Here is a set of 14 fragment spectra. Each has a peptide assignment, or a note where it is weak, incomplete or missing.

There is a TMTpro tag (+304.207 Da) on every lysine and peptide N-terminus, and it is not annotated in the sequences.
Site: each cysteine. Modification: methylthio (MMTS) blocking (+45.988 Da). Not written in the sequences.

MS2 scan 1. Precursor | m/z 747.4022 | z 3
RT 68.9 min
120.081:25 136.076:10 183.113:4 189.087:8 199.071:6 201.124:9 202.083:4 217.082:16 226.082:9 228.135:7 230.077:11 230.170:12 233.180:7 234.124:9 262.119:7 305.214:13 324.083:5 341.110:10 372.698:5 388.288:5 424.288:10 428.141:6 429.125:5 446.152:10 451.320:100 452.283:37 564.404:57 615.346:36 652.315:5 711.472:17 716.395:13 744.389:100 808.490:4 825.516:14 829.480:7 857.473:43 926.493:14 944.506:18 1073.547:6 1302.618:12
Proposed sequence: FYELSENDLNFIK [almost certain]
PTMs: only the fixed ones
Chemical formula: C92[13C]14H160N18[15N]4O30
Peptide ends: one end was not made by the enzyme
Labelled peaks: 120.081 is Imm-F, 136.076 is Imm-Y, 183.113 is int. LS-H2O, 189.087 is int. SE-CO, 199.071 is int. SE-H2O, 201.124 is int. LS, 202.083 is int. ND-CO, 217.082 is int. SE, 228.135 is int. LN, 230.077 is int. ND, 234.124 is int. NF-CO, 262.119 is int. NF, 305.214 is intact tag, 424.288 is a1, 446.152 is int. SEND, 451.320 is y1, 452.283 is b1, 564.404 is y2, 615.346 is b2, 711.472 is y3, 716.395 is a3, 744.389 is b3, 808.490 is y4-NH3, 825.516 is y4, 829.480 is a4, 857.473 is b4, 926.493 is b5-H2O, 944.506 is b5, 1073.547 is b6, 1302.618 is b8

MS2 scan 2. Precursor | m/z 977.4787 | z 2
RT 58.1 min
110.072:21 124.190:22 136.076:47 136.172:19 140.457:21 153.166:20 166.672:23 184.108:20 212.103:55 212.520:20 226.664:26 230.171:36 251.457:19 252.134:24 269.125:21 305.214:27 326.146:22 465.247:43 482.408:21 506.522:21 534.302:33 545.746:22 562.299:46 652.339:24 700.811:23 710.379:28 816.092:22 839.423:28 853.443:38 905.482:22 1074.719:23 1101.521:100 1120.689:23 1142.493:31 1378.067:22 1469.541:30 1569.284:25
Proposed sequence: FGNSEFDPPGPNVATT [about even]
Labelled peaks: 305.214 is intact tag, 710.379 is b4, 839.423 is b5, 853.443 is y9, 1101.521 is b7

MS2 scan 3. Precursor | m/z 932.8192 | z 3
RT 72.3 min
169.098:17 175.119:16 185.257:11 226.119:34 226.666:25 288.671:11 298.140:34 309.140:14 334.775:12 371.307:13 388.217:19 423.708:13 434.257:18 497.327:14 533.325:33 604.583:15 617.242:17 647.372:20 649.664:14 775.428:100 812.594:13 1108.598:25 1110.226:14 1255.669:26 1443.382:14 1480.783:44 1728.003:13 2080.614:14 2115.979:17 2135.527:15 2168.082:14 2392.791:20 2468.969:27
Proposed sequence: EVNQPAELMPQFSTIEYVIQR [highly likely]
PTMs: only the fixed ones
Chemical formula: C119[13C]7H199N29[15N]2O38S
Peptide ends: one end was not made by the enzyme
Labelled peaks: 175.119 is y1, 298.140 is int. PAE, 434.257 is b1, 533.325 is b2, 647.372 is b3, 775.428 is b4, 1108.598 is y9, 1255.669 is y10, 1480.783 is y12

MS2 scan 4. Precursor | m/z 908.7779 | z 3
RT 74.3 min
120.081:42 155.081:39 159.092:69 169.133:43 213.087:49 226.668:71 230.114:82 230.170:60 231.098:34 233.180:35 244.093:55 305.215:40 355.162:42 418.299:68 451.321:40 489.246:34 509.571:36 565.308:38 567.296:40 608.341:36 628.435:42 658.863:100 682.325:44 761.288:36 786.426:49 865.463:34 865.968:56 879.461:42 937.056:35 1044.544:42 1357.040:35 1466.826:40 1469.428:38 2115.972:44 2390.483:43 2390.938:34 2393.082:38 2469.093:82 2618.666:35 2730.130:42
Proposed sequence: LCDKTTPTGWTLDQCIQT [highly likely]
PTMs: only the fixed ones
Chemical formula: C104[13C]14H192N24[15N]4O36S4
Peptide ends: one end was not made by the enzyme
Labelled peaks: 159.092 is Imm-W, 230.114 is y2-H2O, 231.098 is y2-NH3, 305.215 is intact tag, 418.299 is b1, 567.296 is b2, 608.341 is b5²⁺, 658.863 is b6²⁺, 682.325 is b3, 786.426 is b9²⁺, 879.461 is b10²⁺

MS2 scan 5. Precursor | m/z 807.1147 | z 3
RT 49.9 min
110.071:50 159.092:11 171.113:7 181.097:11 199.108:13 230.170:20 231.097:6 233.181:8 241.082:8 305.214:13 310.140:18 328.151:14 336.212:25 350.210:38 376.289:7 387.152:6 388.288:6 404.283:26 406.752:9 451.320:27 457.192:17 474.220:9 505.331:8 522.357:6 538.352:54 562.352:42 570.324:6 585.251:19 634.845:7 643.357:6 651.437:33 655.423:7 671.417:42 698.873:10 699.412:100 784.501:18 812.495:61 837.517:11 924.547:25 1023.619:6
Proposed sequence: VTGHIPTEEQVSWLSK [almost certain]
PTMs: only the fixed ones
Chemical formula: C97[13C]14H177N23[15N]4O32
Peptide ends: one end was not made by the enzyme
Labelled peaks: 110.071 is Imm-H, 159.092 is Imm-W, 171.113 is int. PT-CO, 181.097 is int. PT-H2O, 199.108 is int. PT, 231.097 is int. TE, 305.214 is intact tag, 310.140 is int. PTE-H2O, 328.151 is int. PTE, 350.210 is b4²⁺, 376.289 is a1, 387.152 is int. EEQ, 404.283 is b1, 406.752 is b5²⁺, 451.320 is y1, 457.192 is int. PTEE, 505.331 is b2, 538.352 is y2, 562.352 is b3, 570.324 is b8²⁺, 585.251 is int. PTEEQ, 634.845 is b9²⁺, 651.437 is y3, 671.417 is a4, 698.873 is b10²⁺, 699.412 is b4, 784.501 is a5, 812.495 is b5, 837.517 is y4, 924.547 is y5, 1023.619 is y6

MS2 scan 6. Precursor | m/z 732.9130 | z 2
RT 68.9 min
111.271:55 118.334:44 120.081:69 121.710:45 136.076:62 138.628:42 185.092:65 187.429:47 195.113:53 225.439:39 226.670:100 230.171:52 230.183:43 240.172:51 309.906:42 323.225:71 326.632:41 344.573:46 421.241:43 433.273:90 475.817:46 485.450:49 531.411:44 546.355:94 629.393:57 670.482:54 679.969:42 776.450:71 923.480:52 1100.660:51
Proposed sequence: QLTEM(+15.99)LPSIL [about even]
Labelled peaks: 433.273 is b1, 546.355 is b2, 629.393 is b3-H2O, 776.450 is b4, 923.480 is b5

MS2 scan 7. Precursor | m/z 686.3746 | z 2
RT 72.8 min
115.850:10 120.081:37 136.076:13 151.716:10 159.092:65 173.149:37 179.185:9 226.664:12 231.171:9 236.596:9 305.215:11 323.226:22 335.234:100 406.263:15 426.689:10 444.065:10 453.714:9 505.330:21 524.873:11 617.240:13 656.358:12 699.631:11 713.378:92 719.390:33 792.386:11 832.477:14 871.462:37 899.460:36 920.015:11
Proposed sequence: TSYGWIEIV [almost certain]
PTMs: only the fixed ones
Chemical formula: C59[13C]7H99N11[15N]2O18
Peptide ends: one end was not made by the enzyme
Labelled peaks: 136.076 is Imm-Y, 159.092 is Imm-W, 231.171 is y2, 305.215 is intact tag, 406.263 is b1, 656.358 is b3, 713.378 is b4, 871.462 is a5, 899.460 is b5

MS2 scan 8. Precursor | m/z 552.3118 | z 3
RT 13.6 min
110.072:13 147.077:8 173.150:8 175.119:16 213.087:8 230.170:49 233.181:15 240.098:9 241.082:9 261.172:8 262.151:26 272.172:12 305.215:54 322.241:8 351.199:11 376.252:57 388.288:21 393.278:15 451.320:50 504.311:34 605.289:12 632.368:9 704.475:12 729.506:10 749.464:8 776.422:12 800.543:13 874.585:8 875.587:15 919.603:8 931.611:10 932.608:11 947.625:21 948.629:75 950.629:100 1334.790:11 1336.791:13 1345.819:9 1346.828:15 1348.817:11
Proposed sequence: AQQSGAQQTK [almost certain]
PTMs: only the fixed ones
Chemical formula: C57[13C]14H121N17[15N]4O23
Peptide ends: one end was not made by the enzyme
Labelled peaks: 305.215 is intact tag, 376.252 is b1, 451.320 is y1, 504.311 is b2, 632.368 is b3, 776.422 is b5

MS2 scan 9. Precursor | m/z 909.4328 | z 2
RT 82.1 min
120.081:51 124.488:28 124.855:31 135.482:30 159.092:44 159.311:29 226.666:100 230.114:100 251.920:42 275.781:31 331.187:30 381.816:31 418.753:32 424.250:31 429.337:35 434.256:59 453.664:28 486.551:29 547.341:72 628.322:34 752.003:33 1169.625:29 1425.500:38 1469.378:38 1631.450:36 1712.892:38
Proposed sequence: ELPYFEGDFWPN [about even]
Labelled peaks: 120.081 is Imm-F, 159.092 is Imm-W, 230.114 is y2, 434.256 is b1, 547.341 is b2

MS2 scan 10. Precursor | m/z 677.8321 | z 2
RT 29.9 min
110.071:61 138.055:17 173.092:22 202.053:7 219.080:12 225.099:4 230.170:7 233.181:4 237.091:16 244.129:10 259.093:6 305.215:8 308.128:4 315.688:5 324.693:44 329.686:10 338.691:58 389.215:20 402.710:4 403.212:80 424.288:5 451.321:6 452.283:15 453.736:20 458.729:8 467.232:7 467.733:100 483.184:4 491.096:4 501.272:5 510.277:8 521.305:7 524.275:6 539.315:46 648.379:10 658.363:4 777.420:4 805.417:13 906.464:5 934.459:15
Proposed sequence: FSHEEIAM(+15.99)A [almost certain]
PTMs: oxidation on M8
Chemical formula: C53[13C]7H92N12[15N]2O19S
Peptide ends: one end was not made by the enzyme
Labelled peaks: 110.071 is Imm-H, 173.092 is y2-CH4SO, 219.080 is y2-H2O, 225.099 is int. SH, 237.091 is y2, 244.129 is y3-CH4SO, 259.093 is int. EE, 305.215 is intact tag, 308.128 is y3, 403.212 is b4²⁺, 424.288 is a1, 452.283 is b1, 458.729 is b5-H2O²⁺, 467.733 is b5²⁺, 483.184 is int. SHEE, 521.305 is b2-H2O, 524.275 is b6²⁺, 539.315 is b2, 648.379 is a3, 658.363 is b3-H2O, 777.420 is a4, 805.417 is b4, 906.464 is a5, 934.459 is b5

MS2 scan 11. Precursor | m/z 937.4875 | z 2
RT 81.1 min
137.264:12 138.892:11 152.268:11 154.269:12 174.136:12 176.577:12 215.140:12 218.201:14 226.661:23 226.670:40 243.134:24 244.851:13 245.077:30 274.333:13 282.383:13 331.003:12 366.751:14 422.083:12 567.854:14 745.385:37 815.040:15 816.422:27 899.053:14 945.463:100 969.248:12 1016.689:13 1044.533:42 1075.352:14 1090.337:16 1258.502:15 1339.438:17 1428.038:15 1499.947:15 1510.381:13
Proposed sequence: YYGGAEVVDEIELL [more likely than not]
Labelled peaks: 745.385 is b4, 816.422 is b5, 945.463 is b6, 1044.533 is b7

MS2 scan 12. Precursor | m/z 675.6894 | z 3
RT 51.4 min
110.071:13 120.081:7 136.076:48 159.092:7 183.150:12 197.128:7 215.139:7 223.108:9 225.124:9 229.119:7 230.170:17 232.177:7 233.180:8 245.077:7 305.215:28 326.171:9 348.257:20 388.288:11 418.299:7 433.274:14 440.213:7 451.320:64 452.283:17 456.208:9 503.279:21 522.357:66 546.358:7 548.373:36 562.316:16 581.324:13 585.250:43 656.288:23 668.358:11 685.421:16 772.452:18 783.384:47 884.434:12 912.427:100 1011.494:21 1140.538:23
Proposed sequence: FESDEVELSYAK [almost certain]
PTMs: only the fixed ones
Chemical formula: C79[13C]14H143N15[15N]4O30
Peptide ends: one end was not made by the enzyme
Labelled peaks: 120.081 is Imm-F, 136.076 is Imm-Y, 229.119 is int. EV, 245.077 is int. DE, 305.215 is intact tag, 451.320 is y1, 452.283 is b1, 522.357 is y2, 581.324 is b2, 668.358 is b3, 685.421 is y3, 772.452 is y4, 783.384 is b4, 884.434 is a5, 912.427 is b5, 1011.494 is b6, 1140.538 is b7

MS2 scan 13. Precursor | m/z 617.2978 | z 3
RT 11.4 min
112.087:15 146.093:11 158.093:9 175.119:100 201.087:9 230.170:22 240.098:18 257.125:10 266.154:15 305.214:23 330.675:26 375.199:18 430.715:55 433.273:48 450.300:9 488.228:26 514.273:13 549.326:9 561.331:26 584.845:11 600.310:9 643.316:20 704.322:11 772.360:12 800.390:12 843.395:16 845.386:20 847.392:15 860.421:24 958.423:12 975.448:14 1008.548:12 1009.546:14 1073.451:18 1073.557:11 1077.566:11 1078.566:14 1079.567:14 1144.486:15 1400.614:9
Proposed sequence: QQQADDAEERAER [almost certain]
PTMs: only the fixed ones
Chemical formula: C67[13C]7H121N23[15N]2O30
Peptide ends: one end was not made by the enzyme
Labelled peaks: 112.087 is Imm-R-NH3, 158.093 is y1-NH3, 175.119 is y1, 201.087 is int. AE, 257.125 is int. QQ, 266.154 is y4²⁺, 305.214 is intact tag, 330.675 is y5²⁺, 375.199 is y3, 430.715 is y7²⁺, 433.273 is b1, 488.228 is y8²⁺, 514.273 is y4-NH3, 561.331 is b2, 643.316 is y5-NH3, 772.360 is y6-NH3, 843.395 is y7-NH3, 860.421 is y7, 958.423 is y8-NH3, 975.448 is y8, 1073.451 is y9-NH3, 1144.486 is y10-NH3, 1400.614 is y12-NH3

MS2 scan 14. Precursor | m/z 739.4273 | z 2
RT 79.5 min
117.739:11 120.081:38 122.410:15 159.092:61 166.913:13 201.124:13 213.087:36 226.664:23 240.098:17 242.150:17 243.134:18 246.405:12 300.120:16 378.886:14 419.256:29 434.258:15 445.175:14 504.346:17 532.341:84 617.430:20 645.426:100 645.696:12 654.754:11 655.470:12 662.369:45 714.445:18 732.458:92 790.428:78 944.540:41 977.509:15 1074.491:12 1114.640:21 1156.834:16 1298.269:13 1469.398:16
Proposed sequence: NLISPDLGVVF [almost certain]
PTMs: only the fixed ones
Chemical formula: C63[13C]7H113N13[15N]2O19
Peptide ends: one end was not made by the enzyme
Labelled peaks: 120.081 is Imm-F, 201.124 is int. IS, 213.087 is int. PD, 300.120 is int. SPD, 419.256 is b1, 504.346 is a2, 532.341 is b2, 617.430 is a3, 645.426 is b3, 714.445 is b4-H2O, 732.458 is b4, 944.540 is b6, 1114.640 is b8

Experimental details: Material from Homo sapiens was analysed. The sample: strain: LNCaP; material: nuclear lysate. The protein sample was treated with trypsin for digestion. Run on Orbitrap Exploris 480, fragmented with HCD.